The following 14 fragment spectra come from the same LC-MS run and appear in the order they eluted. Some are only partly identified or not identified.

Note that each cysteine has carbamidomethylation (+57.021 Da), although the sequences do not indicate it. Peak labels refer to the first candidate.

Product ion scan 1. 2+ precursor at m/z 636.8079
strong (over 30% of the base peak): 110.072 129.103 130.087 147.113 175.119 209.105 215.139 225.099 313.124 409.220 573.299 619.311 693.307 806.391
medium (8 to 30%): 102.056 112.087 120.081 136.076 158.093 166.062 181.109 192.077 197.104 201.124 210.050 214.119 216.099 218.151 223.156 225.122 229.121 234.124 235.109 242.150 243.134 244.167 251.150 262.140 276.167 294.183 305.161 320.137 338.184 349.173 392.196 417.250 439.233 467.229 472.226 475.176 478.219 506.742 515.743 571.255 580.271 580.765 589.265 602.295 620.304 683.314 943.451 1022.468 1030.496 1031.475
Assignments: 102.056 immonium E, 110.072 immonium H, 129.103 y1-H2O, 130.087 y1-NH3, 147.113 y1, 215.139 a2, 225.122 b2-H2O, 243.134 b2, 262.140 y2, 338.184 int SHL, 349.173 y3, 439.233 a4, 467.229 b4, 472.226 y8++, 478.219 y4, 506.742 y9-H2O++, 515.743 y9++, 571.255 y10-H2O++, 580.271 y10++, 693.307 y6, 806.391 y7, 943.451 y8, 1030.496 y9
Interpretation: LESHLSQESDK
Match probability: 99%
Share of listed intensity explained: 43%; Organism: Caenorhabditis elegans

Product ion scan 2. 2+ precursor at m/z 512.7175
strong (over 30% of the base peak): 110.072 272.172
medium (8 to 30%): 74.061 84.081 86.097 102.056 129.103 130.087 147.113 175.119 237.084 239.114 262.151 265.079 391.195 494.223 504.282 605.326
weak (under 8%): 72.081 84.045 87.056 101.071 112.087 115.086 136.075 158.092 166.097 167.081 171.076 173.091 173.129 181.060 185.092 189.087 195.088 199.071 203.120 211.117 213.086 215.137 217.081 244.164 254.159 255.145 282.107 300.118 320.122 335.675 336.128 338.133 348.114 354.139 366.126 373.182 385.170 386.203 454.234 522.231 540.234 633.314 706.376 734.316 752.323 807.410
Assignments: 84.045 immonium E-H2O, 86.097 immonium L/I, 102.056 immonium E, 112.087 immonium R-NH3, 158.092 y1-NH3, 175.119 y1, 199.071 b2-CH4SO, 504.282 y4, 633.314 y5
Interpretation: M(+15.99)DEESIER
Match probability: 90%
Share of listed intensity explained: 15%; Organism: Caenorhabditis elegans

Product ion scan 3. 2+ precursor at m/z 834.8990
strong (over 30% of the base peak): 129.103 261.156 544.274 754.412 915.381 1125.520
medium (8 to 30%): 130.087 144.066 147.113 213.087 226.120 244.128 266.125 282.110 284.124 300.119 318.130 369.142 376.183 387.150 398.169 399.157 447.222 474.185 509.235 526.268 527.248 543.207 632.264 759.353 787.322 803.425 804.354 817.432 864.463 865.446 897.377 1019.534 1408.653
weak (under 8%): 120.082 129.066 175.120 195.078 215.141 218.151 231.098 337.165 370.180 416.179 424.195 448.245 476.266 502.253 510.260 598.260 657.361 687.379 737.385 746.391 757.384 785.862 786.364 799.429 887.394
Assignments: 129.103 y1-H2O, 130.087 y1-NH3, 144.066 b1, 147.113 y1, 213.087 b2-H2O, 226.120 int QP, 231.098 b2, 244.128 y2-NH3, 261.156 y2, 266.125 int HQ, 284.124 int PAD, 300.119 b3-H2O, 318.130 b3, 337.165 int AHQ, 376.183 y3, 387.150 b4-H2O, 398.169 int PADN, 424.195 int SAHQ, 447.222 y4, 474.185 b5-H2O, 476.266 int HQPL, 526.268 y5-H2O, 527.248 y5-NH3, 544.274 y5, 657.361 y6, 737.385 y7-NH3, 754.412 y7, 787.322 b8, 864.463 y8-H2O, 865.446 y8-NH3, 887.394 a9, 897.377 b9-H2O, 915.381 b9, 1019.534 y9, 1125.520 b11, 1408.653 b14
Interpretation: (+42.01)-TSSSSSAHQPLPADNK
Match probability: 99%
Share of listed intensity explained: 75%; Organism: Caenorhabditis elegans

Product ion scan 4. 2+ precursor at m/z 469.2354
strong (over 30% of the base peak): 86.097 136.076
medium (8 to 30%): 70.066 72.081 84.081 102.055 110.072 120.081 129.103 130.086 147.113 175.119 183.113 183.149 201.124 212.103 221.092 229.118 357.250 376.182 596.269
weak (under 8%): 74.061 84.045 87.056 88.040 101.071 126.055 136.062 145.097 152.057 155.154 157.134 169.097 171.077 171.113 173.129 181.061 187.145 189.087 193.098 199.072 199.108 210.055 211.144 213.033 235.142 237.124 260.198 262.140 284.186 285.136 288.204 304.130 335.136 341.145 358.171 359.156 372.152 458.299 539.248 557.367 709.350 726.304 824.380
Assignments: 84.081 immonium K-NH3, 86.097 immonium L/I, 87.056 immonium N, 88.040 immonium D, 129.103 y1-H2O, 130.086 y1-NH3, 136.076 immonium Y, 147.113 y1, 171.113 int IG, 193.098 int GY-CO, 201.124 a2, 221.092 int GY, 229.118 b2, 262.140 y2, 335.136 int GYN, 358.171 y3-H2O, 359.156 y3-NH3, 376.182 y3, 539.248 y4, 596.269 y5, 709.350 y6, 824.380 y7
Interpretation: LDIGYNDK
Match probability: 99%
Share of listed intensity explained: 52%; Organism: Caenorhabditis elegans

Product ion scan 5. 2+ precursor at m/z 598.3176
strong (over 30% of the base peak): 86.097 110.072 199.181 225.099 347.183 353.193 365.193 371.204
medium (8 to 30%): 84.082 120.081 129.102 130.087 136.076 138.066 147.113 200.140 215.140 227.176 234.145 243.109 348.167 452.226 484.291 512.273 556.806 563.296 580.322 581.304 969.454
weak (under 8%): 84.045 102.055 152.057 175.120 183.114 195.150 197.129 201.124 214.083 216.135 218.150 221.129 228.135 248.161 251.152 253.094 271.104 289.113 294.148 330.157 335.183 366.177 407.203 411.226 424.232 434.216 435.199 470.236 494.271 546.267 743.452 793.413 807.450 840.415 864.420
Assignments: 84.045 immonium E-H2O, 84.082 immonium K-NH3, 86.097 immonium L/I, 102.055 immonium E, 129.102 y1-H2O, 130.087 y1-NH3, 136.076 immonium Y, 147.113 y1, 199.181 a2, 227.176 b2, 248.161 y2, 411.226 y3, 512.273 y4, 840.415 y7, 969.454 y8
Interpretation: LIEDNVTYTK
Match probability: 99%
Share of listed intensity explained: 27%; Organism: Caenorhabditis elegans

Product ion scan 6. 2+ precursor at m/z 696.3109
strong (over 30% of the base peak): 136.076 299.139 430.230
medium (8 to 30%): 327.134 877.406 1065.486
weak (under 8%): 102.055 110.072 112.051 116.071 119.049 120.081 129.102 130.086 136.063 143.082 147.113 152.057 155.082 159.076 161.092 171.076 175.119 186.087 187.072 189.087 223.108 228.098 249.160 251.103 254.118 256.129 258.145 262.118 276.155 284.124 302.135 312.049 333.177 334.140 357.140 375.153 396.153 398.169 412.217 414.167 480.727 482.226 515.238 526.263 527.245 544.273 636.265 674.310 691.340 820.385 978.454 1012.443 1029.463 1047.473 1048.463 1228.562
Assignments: 102.055 immonium E, 120.081 immonium F, 129.102 y1-H2O, 130.086 y1-NH3, 136.076 immonium Y, 147.113 y1, 155.082 int PG, 159.076 int TG, 161.092 int ST-CO, 171.076 int ST-H2O, 187.072 int GE, 189.087 int ST, 223.108 int YS-CO, 251.103 int YS, 258.145 y2-H2O, 262.118 int FN, 276.155 y2, 284.124 int PGE, 299.139 a2, 327.134 b2, 333.177 y3, 334.140 int GEF, 375.153 int STGE, 396.153 b3-H2O, 398.169 int NPGE, 412.217 y4-H2O, 414.167 b3, 430.230 y4, 480.727 y9-H2O++, 526.263 y5-H2O, 527.245 y5-NH3, 544.273 y5, 674.310 y6-NH3, 691.340 y6, 820.385 y7, 877.406 y8, 978.454 y9, 1047.473 y10-H2O, 1048.463 y10-NH3, 1065.486 y10
Interpretation: YYSTGEFNPGEK
Match probability: 99%
Share of listed intensity explained: 89%; Organism: Caenorhabditis elegans

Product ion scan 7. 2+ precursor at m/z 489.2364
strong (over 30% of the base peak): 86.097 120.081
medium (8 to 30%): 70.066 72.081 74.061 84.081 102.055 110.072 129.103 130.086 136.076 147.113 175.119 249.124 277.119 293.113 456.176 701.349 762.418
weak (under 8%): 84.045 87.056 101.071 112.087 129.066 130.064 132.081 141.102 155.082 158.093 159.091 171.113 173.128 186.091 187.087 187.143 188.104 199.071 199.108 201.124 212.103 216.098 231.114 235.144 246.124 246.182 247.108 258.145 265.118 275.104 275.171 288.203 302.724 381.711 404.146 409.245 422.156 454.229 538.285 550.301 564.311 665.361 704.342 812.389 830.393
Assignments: 72.081 immonium V, 84.045 immonium E-H2O, 84.081 immonium K-NH3, 102.055 immonium E, 120.081 immonium F, 129.103 y1-H2O, 130.086 y1-NH3, 136.076 immonium Y, 147.113 y1, 246.182 y2, 249.124 a2, 265.118 int EY-CO, 275.104 int EY-H2O, 277.119 b2, 293.113 int EY, 404.146 int EYE-H2O, 409.245 y3, 422.156 int EYE, 456.176 int YEY, 538.285 y4, 701.349 y5, 812.389 y6-H2O, 830.393 y6
Interpretation: FEYEYVK
Match probability: 99%
Share of listed intensity explained: 61%; Organism: Caenorhabditis elegans

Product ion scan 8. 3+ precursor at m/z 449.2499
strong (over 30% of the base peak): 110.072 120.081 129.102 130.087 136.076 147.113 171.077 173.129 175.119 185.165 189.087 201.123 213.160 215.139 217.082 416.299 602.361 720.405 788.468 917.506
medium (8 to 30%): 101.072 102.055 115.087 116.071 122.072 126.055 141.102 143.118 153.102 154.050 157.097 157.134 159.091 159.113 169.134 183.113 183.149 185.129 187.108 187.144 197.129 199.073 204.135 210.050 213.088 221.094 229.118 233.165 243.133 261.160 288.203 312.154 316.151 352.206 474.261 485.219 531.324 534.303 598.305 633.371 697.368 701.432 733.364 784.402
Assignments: 102.055 immonium E, 129.102 y1-H2O, 130.087 y1-NH3, 147.113 y1, 189.087 a2, 199.073 b2-H2O, 217.082 b2, 316.151 b3, 416.299 y3, 531.324 y4, 602.361 y5, 701.432 y6, 788.468 y7, 917.506 y8
Interpretation: SEVLESVADIRK
Match probability: 99%
Share of listed intensity explained: 33%; Organism: Caenorhabditis elegans

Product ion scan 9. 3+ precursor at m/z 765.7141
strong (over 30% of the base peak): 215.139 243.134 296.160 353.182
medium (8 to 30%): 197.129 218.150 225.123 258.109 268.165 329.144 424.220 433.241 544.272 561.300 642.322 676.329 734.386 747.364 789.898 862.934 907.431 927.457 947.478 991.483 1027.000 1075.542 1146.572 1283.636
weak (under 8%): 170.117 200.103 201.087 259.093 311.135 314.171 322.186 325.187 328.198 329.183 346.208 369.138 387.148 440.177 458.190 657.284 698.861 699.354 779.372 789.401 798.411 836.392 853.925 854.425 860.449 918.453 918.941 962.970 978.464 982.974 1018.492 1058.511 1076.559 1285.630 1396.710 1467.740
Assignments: 200.103 int QA, 201.087 int AE, 215.139 a2, 218.150 y2, 225.123 b2-H2O, 243.134 b2, 258.109 int EQ, 259.093 int EE, 296.160 b3-H2O, 311.135 int EQA-H2O, 314.171 b3, 322.186 int ALH, 328.198 y3-H2O, 329.144 int EQA, 329.183 y3-NH3, 346.208 y3, 353.182 b4-H2O, 369.138 int EEQ-H2O, 387.148 int EEQ, 424.220 b5-H2O, 433.241 y4, 458.190 int AEEQ, 544.272 y5-NH3, 561.300 y5, 642.322 y12++, 676.329 y6, 698.861 y13++, 734.386 y14++, 747.364 y7, 789.401 y15-H2O++, 789.898 y15-NH3++, 798.411 y15++, 853.925 y16-H2O++, 854.425 y16-NH3++, 860.449 y8, 862.934 y16++, 918.453 y17-H2O++, 918.941 y17-NH3++, 927.457 y17++, 947.478 y9, 962.970 y18++, 982.974 y19-NH3++, 991.483 y19++, 1018.492 y20-NH3++, 1027.000 y20++, 1058.511 y10-NH3, 1075.542 y10, 1146.572 y11, 1283.636 y12, 1396.710 y13, 1467.740 y14
Interpretation: ELAGAEEQALHAQSIADQSQAK
Match probability: 99%
Share of listed intensity explained: 88%; Organism: Caenorhabditis elegans

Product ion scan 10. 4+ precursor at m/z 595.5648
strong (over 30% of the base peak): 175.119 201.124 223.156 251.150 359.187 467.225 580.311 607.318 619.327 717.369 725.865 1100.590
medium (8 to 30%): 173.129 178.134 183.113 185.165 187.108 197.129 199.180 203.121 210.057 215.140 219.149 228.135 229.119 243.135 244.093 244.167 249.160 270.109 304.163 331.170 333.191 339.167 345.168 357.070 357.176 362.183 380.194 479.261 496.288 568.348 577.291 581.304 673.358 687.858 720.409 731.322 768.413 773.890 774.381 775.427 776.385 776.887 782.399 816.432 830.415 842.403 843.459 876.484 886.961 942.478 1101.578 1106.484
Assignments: 175.119 y1, 201.124 int EV-CO, 215.140 int IE-CO, 223.156 a2, 228.135 int VQ, 229.119 int EV, 243.135 int IE, 251.150 b2, 304.163 y2, 339.167 int EVQ-H2O, 357.176 int EVQ, 359.187 y5++, 362.183 b3-H2O, 380.194 b3, 467.225 y3, 479.261 b4, 580.311 y4, 607.318 b5, 619.327 y10++, 687.858 y11++, 717.369 y5, 720.409 b6, 725.865 b13++, 773.890 y13++, 782.399 b14++, 816.432 y6, 830.415 y14++, 886.961 y15++, 942.478 y16-NH3++, 1100.590 y9
Interpretation: HIEVQLLGDHHGNIVHLYER
Match probability: 99%
Share of listed intensity explained: 62%; Organism: Caenorhabditis elegans

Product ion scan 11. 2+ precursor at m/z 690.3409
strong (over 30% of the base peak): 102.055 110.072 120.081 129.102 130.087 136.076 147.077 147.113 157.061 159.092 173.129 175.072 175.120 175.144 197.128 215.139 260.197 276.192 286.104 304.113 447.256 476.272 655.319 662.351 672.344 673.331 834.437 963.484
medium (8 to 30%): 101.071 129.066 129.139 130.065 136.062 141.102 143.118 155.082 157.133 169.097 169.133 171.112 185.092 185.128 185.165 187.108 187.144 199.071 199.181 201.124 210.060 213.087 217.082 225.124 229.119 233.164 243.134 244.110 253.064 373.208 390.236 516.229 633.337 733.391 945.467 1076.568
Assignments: 102.055 immonium E, 129.102 y1-H2O, 130.087 y1-NH3, 147.077 a2, 147.113 y1, 157.061 b2-H2O, 159.092 immonium W, 175.072 b2, 260.197 y2, 286.104 b3-H2O, 304.113 b3, 476.272 y4, 662.351 y5, 733.391 y6, 834.437 y7, 945.467 y8-H2O, 963.484 y8, 1076.568 y9
Interpretation: SSELETAWSELK
Match probability: 99%
Share of listed intensity explained: 41%; Organism: Caenorhabditis elegans

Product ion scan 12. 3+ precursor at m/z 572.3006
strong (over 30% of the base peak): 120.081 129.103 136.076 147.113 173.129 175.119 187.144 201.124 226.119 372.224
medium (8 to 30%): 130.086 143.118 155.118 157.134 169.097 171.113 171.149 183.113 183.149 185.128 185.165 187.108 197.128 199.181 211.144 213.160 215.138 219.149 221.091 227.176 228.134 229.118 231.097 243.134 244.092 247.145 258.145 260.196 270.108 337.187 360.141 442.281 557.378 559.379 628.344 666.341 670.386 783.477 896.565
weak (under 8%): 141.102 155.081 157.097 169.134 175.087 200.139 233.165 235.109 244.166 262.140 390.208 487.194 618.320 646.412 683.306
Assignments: 120.081 immonium F, 129.103 y1-H2O, 130.086 y1-NH3, 147.113 y1, 173.129 a2, 183.113 b2-H2O, 201.124 b2, 258.145 y2-NH3, 372.224 y3, 487.194 int SDFH, 618.320 y10-NH3++
Interpretation: LSDFHM(+15.99)LLEQIPQK
Match probability: 60%
Also possible: something unlisted (confidence 40%)

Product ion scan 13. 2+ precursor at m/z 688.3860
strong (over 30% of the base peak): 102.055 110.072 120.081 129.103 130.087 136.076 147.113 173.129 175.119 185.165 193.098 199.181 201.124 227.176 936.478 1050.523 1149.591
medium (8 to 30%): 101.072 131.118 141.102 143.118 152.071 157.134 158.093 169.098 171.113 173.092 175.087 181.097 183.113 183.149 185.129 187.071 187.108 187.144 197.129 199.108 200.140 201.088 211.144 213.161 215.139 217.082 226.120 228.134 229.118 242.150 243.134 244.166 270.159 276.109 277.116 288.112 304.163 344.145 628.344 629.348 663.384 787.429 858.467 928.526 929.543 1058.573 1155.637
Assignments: 102.055 immonium E, 120.081 immonium F, 158.093 y1-NH3, 175.119 y1, 199.181 a2, 227.176 b2, 663.384 y5, 936.478 y8, 1050.523 y9, 1149.591 y10
Interpretation: LLVNGSEFEVIR
Match probability: 90%
Share of listed intensity explained: 31%; Organism: Caenorhabditis elegans

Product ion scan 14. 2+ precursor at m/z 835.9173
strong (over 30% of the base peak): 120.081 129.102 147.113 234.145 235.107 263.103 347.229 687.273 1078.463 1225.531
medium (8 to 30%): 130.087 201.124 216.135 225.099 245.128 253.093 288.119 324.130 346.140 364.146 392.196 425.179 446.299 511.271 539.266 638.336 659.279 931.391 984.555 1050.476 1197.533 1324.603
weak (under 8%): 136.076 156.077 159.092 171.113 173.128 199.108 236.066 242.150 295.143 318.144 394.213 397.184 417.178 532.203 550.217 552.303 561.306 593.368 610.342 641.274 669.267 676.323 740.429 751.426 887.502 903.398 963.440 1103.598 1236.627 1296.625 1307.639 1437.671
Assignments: 120.081 immonium F, 129.102 y1-H2O, 130.087 y1-NH3, 147.113 y1, 173.128 int LS-CO, 201.124 int LS, 216.135 y2-H2O, 225.099 int DH-CO, 234.145 y2, 235.107 a2, 245.128 int PF, 253.093 int DH, 263.103 b2, 288.119 int TAD, 295.143 int FF, 324.130 int ADH, 346.140 b3-H2O, 347.229 y3, 364.146 b3, 392.196 int PFF, 394.213 int FFV, 417.178 b4-H2O, 425.179 int TADH, 446.299 y4, 532.203 b5-H2O, 539.266 int PFFF, 550.217 b5, 552.303 y9-H2O++, 561.306 y9++, 593.368 y5, 638.336 int PFFFV, 659.279 a6, 669.267 b6-H2O, 687.273 b6, 740.429 y6, 887.502 y7, 903.398 a8, 931.391 b8, 984.555 y8, 1078.463 b9, 1103.598 y9-H2O, 1197.533 a10, 1225.531 b10, 1236.627 y10, 1324.603 b11, 1437.671 b12
Interpretation: DFTADHPFFFVLSK
Match probability: 99%
Share of listed intensity explained: 90%; Organism: Caenorhabditis elegans

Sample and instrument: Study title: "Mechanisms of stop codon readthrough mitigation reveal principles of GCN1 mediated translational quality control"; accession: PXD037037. The study's record names Caenorhabditis elegans and Homo sapiens. The proteins had been digested by trypsin. The fragmentation method was HCD, and the measurements were made on Q Exactive HF.